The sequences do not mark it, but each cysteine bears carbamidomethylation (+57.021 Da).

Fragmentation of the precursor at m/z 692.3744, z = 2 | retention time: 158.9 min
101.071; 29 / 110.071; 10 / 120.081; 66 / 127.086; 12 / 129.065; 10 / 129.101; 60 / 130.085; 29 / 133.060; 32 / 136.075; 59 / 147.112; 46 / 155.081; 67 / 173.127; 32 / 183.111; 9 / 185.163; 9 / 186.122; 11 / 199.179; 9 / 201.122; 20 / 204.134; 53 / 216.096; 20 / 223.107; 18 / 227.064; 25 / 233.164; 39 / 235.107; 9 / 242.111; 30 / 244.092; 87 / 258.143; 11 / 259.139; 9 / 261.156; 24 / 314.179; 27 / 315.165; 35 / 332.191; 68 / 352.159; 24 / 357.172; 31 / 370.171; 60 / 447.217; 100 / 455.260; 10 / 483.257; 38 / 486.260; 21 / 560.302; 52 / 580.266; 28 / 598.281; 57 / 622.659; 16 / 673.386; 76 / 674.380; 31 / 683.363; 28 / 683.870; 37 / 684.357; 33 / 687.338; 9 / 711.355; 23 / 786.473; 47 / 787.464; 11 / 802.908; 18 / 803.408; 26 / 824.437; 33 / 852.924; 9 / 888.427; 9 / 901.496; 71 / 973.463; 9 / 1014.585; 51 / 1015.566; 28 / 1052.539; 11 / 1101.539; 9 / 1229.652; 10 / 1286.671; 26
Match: PGSQLDILIDQGK (confidence 99%)
Elemental formula: C60H102N16O21
Calculated monoisotopic mass: 1382.7405 Da
Precursor mass error: -4.5 ppm
Share of listed intensity explained: 67%
Cleavages seen: 12 of 12
Organism: Homo sapiens
Neutral mass: 1382.734 Da
Residues the ladder does not order: none
Peak labels:
101.071; 29 (imm. Q) / 110.071; 10 (n/a) / 120.081; 66 (n/a) / 127.086; 12 (a2) / 129.065; 10 (n/a) / 129.101; 60 (y1-H2O) / 130.085; 29 (y1-NH3) / 133.060; 32 (n/a) / 136.075; 59 (n/a) / 147.112; 46 (y1) / 155.081; 67 (b2) / 173.127; 32 (n/a) / 183.111; 9 (n/a) / 185.163; 9 (n/a) / 186.122; 11 (y2-H2O) / 199.179; 9 (n/a) / 201.122; 20 (n/a) / 204.134; 53 (y2) / 216.096; 20 (int SQ) / 223.107; 18 (n/a) / 227.064; 25 (n/a) / 233.164; 39 (n/a) / 235.107; 9 (n/a) / 242.111; 30 (b3) / 244.092; 87 (int DQ) / 258.143; 11 (n/a) / 259.139; 9 (n/a) / 261.156; 24 (n/a) / 314.179; 27 (y3-H2O) / 315.165; 35 (y3-NH3) / 332.191; 68 (y3) / 352.159; 24 (b4-H2O) / 357.172; 31 (n/a) / 370.171; 60 (b4) / 447.217; 100 (y4) / 455.260; 10 (a5) / 483.257; 38 (b5) / 486.260; 21 (n/a) / 560.302; 52 (y5) / 580.266; 28 (b6-H2O) / 598.281; 57 (b6) / 622.659; 16 (n/a) / 673.386; 76 (y6) / 674.380; 31 (n/a) / 683.363; 28 (precursor-H2O^2) / 683.870; 37 (precursor-NH3^2) / 684.357; 33 (n/a) / 687.338; 9 (n/a) / 711.355; 23 (b7) / 786.473; 47 (y7) / 787.464; 11 (n/a) / 802.908; 18 (n/a) / 803.408; 26 (n/a) / 824.437; 33 (b8) / 852.924; 9 (n/a) / 888.427; 9 (n/a) / 901.496; 71 (y8) / 973.463; 9 (n/a) / 1014.585; 51 (y9) / 1015.566; 28 (n/a) / 1052.539; 11 (n/a) / 1101.539; 9 (n/a) / 1229.652; 10 (y11) / 1286.671; 26 (y12)

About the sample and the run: The sample was taken from Homo sapiens. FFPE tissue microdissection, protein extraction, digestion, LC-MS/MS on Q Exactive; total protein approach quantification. Sample conditions: material: colorectal tissue, microdissected cells (FFPE); clinical group: adenoma. The fragmentation method was HCD.